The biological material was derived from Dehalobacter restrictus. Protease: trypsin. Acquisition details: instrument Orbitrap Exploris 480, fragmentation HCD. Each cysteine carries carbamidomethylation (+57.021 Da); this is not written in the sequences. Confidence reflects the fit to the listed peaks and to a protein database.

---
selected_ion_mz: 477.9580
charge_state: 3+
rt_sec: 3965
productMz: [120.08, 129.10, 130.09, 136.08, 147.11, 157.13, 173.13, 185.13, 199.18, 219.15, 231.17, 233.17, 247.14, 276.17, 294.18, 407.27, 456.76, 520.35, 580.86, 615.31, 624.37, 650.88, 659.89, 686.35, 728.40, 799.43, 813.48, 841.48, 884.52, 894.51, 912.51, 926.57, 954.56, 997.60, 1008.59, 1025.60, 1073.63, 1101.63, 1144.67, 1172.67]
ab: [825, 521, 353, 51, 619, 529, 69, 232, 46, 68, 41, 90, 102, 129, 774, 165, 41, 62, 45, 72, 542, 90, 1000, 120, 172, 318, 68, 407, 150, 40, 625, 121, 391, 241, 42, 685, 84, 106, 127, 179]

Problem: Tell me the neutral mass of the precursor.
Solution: A neutral mass of 1430.852 Da follows from (m/z − 1.00728) × 3.

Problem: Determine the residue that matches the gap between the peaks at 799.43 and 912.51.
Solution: The interval measures 113.08 and matches leucine or isoleucine (L/I), residue mass 113.08.

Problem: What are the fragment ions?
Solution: {"Imm-F": 120.08, "y(1)-H2O": 129.10, "y(1)-NH3": 130.09, "y(1)": 147.11, "a(2)": 157.13, "b(2)": 185.13, "y(2)-H2O": 276.17, "y(2)": 294.18, "y(3)": 407.27, "b(8) 2+": 456.76, "y(4)": 520.35, "y(9) 2+": 580.86, "y(10) 2+": 624.37, "y(11)-H2O 2+": 650.88, "y(11) 2+": 659.89, "b(7)": 799.43, "a(8)": 884.52, "b(8)-H2O": 894.51, "b(8)": 912.51, "a(9)": 997.60, "b(9)": 1025.60}

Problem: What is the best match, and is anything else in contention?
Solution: IASLREELLLFK (confidence 0.99)

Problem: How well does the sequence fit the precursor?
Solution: The deviation from the calculated m/z of 477.9572 is +1.7 ppm.

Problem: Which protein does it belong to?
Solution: Ribosomal protein L11 methyltransferase (prmA, A0A857DGT3), residues 77 to 88.